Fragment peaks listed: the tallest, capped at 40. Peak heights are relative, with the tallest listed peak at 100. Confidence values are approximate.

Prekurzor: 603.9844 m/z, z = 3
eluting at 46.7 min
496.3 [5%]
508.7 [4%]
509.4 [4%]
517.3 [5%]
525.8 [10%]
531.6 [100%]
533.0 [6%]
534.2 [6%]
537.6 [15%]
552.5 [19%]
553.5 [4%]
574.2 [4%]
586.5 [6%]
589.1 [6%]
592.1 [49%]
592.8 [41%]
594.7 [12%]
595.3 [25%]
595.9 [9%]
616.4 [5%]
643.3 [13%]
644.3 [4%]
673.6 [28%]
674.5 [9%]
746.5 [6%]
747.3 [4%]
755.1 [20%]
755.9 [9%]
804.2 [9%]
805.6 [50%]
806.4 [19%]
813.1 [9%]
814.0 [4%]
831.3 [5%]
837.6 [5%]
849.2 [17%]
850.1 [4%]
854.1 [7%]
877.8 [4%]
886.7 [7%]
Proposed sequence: LSTYELSNRPDVPYR [99%]
Modifications: none
Formula: C80H124N22O26
Matched intensity: 30%
Backbone bonds with an ion: 6 of 14
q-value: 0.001
Precursor neutral mass: 1808.931 Da
Assignments: 805.6 is y13++, 673.6 is y11++, 755.1 is y12++, 552.5 is y9++, 849.2 is y14++, 537.6 is y13+++, 746.5 is y6, 533.0 is b9++, 517.3 is y4-NH3, 747.3 is y6 13C

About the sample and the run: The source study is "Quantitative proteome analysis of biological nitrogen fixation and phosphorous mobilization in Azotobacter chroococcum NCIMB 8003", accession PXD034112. Sample details: organism: Azotobacter chroococcum; strain: NCIMB 8003; material: cells. Protein cleavage by trypsin. Fragment spectra were generated by CID and measured on Orbitrap Fusion. Fragment masses are of low resolution, good to about 0.5 m/z.